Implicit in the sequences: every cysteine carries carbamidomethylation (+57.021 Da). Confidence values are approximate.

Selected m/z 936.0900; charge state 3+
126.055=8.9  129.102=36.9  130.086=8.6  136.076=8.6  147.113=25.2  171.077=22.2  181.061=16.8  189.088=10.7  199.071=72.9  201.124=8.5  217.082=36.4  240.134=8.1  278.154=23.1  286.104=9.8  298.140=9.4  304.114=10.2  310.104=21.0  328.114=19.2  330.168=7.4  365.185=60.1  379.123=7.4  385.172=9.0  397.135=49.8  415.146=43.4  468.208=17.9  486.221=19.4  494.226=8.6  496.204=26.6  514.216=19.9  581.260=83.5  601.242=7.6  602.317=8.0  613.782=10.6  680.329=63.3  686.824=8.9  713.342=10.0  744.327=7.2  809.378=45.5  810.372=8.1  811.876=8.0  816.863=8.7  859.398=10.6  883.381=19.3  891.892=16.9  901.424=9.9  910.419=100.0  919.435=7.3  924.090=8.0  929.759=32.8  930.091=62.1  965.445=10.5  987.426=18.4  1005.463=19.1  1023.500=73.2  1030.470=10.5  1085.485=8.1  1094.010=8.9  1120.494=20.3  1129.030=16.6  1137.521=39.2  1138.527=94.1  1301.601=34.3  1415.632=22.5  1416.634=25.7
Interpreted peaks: 129.102 = y1-H2O | 130.086 = y1-NH3 | 136.076 = imm. Y | 147.113 = y1 | 189.088 = a2 | 199.071 = b2-H2O | 217.082 = b2 | 278.154 = y2 | 286.104 = int(SES-H2O) | 304.114 = int(SES) | 328.114 = b3-H2O | 330.168 = int(DLT) | 365.185 = y3 | 415.146 = b4-H2O | 494.226 = y4 | 514.216 = b5-H2O | 581.260 = y5 | 601.242 = b6-H2O | 680.329 = y6 | 686.824 = b12-H2O²⁺ | 744.327 = b13-NH3²⁺ | 809.378 = y7 | 883.381 = b15-NH3²⁺ | 891.892 = b15²⁺ | 910.419 = y8 | 929.759 = precursor-H2O³⁺ | 930.091 = precursor-NH3³⁺ | 965.445 = y16²⁺ | 987.426 = b9-H2O | 1023.500 = y9 | 1085.485 = y18-NH3²⁺ | 1094.010 = y18²⁺ | 1129.030 = y19-NH3²⁺ | 1137.521 = y19²⁺ | 1138.527 = y10 | 1301.601 = y11 | 1415.632 = y12 | 1416.634 = y12 13C
Putative IDs:
- ESESVSKEEKEQNYDLTEVSESMK at M+1 (prob. 0.90)
Modified residues: none
Matched intensity: 77%
Backbone bonds with an ion: 16 of 23
Protein's organism: Homo sapiens
Precursor neutral mass: 2805.248 Da (M+1 peak)

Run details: Sample source (organism): Homo sapiens. Enzyme used for proteolysis: trypsin. Fragmentation technique: HCD.